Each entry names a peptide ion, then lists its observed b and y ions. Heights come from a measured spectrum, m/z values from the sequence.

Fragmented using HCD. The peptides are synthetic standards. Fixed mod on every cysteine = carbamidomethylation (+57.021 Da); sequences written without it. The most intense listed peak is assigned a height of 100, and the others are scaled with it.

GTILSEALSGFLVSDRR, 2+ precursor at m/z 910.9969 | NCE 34
175.12	47 (y1)
272.16	20 (b3)
331.22	100 (y2)
385.24	7 (b4)
610.84	27 (y11^2)
672.36	7 (b7)
718.88	13 (y13^2)
775.42	20 (y14^2)
831.96	7 (y15^2)
1036.55	13 (y9)

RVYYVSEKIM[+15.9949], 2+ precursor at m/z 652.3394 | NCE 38
166.05	65 (y1)
256.18	4 (b2)
279.14	32 (y2)
384.71	3 (b6^2)
407.23	10 (y3)
419.24	11 (b3)
569.82	19 (b9^2)
582.30	39 (b4)
681.37	39 (b5)
768.40	37 (b6)
897.45	100 (b7)
1025.54	73 (b8)

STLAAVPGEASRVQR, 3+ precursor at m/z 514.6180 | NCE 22
189.09	13 (b2)
302.17	7 (b3)
373.21	9 (b4)
444.25	5 (b5)
500.27	53 (y9^2)
543.31	3 (b6)
549.80	29 (y10^2)
585.32	80 (y11^2)
620.84	100 (y12^2)
677.38	62 (y13^2)